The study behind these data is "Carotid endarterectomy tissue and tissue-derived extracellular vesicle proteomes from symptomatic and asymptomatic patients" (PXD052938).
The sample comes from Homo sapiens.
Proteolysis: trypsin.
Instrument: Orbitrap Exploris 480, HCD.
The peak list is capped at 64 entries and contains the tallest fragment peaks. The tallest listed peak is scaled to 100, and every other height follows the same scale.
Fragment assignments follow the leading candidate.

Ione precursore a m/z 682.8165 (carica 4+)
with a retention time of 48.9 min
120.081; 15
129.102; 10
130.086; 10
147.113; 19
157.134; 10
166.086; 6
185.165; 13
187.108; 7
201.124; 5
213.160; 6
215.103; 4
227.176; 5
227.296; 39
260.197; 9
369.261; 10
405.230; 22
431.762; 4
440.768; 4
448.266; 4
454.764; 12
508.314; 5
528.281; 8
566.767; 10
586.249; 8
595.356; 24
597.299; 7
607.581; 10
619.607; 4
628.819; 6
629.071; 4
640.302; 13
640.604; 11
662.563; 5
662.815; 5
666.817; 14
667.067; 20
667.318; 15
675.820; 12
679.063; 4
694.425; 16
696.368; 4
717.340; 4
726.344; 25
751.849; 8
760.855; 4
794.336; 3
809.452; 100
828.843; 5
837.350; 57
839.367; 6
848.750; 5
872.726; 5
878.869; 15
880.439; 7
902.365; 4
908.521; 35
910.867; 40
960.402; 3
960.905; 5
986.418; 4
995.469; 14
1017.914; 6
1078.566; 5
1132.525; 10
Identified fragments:
- F immonium, 120.08
- y1-H2O, 129.10
- y1-NH3, 130.09
- y1, 147.11
- a2, 185.17
- int. VD-CO, 187.11
- b2, 213.16
- int. VD, 215.10
- y2, 260.20
- b3, 369.26
- b7^2+, 405.23
- b8^2+, 454.76
- y4, 508.31
- b9^2+, 528.28
- y9^2+, 566.77
- b5, 595.36
- y14^3+, 607.58
- y10^2+, 640.30
- y15^3+, 640.60
- y11-H2O^2+, 666.82
- y11-H2O^2+ M+1, 667.32
- y11^2+, 675.82
- b6, 694.43
- y12-H2O^2+, 717.34
- y12^2+, 726.34
- b7, 809.45
- y13-NH3^2+, 828.84
- y13^2+, 837.35
- y20^3+, 839.37
- y14-CH4SO^2+, 878.87
- y7, 880.44
- b8, 908.52
- y14^2+, 910.87
- y15^2+, 960.40
- y15^2+ M+1, 960.91
- y8, 995.47
- y16^2+, 1017.91
- y9, 1132.53
Peptide: LVRPEVDVM(ox)C(cys)TAFHDNEETFLK
Est. probability: 90%
Modifications: oxidation on M9 and cysteinylation on C10; Formula: C117H182N30O39S3; Theoretical neutral mass: 2727.2343 Da; Precursor error: +1.0 ppm; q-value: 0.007